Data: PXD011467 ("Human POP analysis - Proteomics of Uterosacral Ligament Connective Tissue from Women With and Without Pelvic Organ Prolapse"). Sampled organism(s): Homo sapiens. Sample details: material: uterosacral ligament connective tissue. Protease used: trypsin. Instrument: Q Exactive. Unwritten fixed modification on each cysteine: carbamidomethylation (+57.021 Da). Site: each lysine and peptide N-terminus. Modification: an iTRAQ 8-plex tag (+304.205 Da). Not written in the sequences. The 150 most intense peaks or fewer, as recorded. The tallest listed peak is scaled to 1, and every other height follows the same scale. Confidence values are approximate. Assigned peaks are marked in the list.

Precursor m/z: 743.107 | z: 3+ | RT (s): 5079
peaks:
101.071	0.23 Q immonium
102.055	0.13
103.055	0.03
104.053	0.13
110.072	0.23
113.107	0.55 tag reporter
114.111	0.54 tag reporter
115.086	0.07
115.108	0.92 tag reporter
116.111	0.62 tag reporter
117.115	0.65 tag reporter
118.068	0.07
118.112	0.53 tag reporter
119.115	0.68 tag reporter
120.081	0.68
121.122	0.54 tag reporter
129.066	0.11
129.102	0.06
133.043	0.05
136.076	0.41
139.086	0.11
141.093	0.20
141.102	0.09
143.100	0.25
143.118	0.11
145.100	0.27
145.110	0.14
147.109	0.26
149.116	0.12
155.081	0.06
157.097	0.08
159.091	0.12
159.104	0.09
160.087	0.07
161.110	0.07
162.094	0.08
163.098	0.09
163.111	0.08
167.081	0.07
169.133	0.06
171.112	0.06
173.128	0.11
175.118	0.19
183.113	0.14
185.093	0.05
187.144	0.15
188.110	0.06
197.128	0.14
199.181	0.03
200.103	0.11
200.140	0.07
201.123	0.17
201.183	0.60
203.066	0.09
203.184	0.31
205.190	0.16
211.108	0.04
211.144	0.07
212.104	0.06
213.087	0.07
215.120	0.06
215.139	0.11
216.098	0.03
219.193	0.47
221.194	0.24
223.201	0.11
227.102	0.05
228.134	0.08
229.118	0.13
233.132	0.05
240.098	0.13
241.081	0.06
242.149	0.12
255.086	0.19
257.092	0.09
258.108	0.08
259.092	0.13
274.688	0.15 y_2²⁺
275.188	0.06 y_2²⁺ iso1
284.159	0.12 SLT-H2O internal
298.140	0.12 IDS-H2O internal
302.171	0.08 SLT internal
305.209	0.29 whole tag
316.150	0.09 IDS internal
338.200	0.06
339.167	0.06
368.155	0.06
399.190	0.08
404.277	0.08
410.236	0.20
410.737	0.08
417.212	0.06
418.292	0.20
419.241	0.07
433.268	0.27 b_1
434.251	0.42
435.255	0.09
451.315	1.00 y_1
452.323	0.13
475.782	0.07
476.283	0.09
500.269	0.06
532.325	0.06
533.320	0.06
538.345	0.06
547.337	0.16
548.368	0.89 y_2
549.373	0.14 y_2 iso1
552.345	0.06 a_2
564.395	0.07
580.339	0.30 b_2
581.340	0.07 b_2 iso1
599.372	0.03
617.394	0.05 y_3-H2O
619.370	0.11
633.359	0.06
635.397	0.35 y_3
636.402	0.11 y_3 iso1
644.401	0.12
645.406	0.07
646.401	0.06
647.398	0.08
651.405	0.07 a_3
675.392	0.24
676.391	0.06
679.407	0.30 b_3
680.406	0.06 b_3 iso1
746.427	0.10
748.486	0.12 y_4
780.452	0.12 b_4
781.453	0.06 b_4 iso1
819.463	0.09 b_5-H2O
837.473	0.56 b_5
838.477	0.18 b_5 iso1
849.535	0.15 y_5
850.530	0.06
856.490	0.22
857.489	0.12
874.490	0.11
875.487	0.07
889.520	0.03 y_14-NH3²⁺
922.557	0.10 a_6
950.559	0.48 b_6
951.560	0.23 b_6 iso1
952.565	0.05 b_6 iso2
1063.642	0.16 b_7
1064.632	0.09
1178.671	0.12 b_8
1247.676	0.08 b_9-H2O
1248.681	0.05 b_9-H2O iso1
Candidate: QFVTGIIDSLTISPK
Reliability: 0.99
Close rivals: none close
Modifications: only the fixed ones; Formula: C88[13C]14H171N23[15N]2O29; Share of listed intensity explained: 49%; Bond coverage: 13 of 14; Protein match: Matrilin-2 (MATN2, O00339); Position in protein: 676-690; Protein's organism: Homo sapiens; Residues the ladder does not order: S9-L10